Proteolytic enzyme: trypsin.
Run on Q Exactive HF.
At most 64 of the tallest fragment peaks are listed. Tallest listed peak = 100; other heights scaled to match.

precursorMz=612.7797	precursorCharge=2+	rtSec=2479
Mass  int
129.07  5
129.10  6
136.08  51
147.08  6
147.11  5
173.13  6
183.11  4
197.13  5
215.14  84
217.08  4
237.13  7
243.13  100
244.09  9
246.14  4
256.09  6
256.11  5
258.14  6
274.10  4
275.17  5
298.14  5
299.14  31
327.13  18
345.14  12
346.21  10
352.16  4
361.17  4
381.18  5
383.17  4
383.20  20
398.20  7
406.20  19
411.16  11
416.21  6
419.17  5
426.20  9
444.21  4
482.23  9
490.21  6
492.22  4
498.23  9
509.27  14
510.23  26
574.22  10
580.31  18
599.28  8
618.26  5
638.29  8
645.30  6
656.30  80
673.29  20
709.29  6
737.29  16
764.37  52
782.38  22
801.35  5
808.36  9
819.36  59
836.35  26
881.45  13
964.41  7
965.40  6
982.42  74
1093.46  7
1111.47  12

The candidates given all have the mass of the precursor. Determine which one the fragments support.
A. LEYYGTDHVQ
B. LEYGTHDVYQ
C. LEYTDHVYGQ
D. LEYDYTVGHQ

(A)
b and y ions with a match: 12 for A, 6 for B, 6 for C and 6 for D.

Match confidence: 99%
Fragment matches:
m/z 129.07: y1-H2O
m/z 136.08: Y immonium
m/z 147.08: y1
m/z 215.14: a2
m/z 217.08: int TD
m/z 237.13: int HV
m/z 243.13: b2
m/z 246.14: y2
m/z 256.09: int GTD-H2O
m/z 274.10: int GTD
m/z 352.16: int DHV
m/z 383.20: y3
m/z 406.20: b3
m/z 411.16: int GTDH
m/z 490.21: b8++
m/z 498.23: y4
m/z 599.28: y5
m/z 638.29: y6-H2O
m/z 656.30: y6
m/z 801.35: y7-H2O
m/z 819.36: y7
m/z 964.41: y8-H2O
m/z 965.40: y8-NH3
m/z 982.42: y8
m/z 1093.46: y9-H2O
m/z 1111.47: y9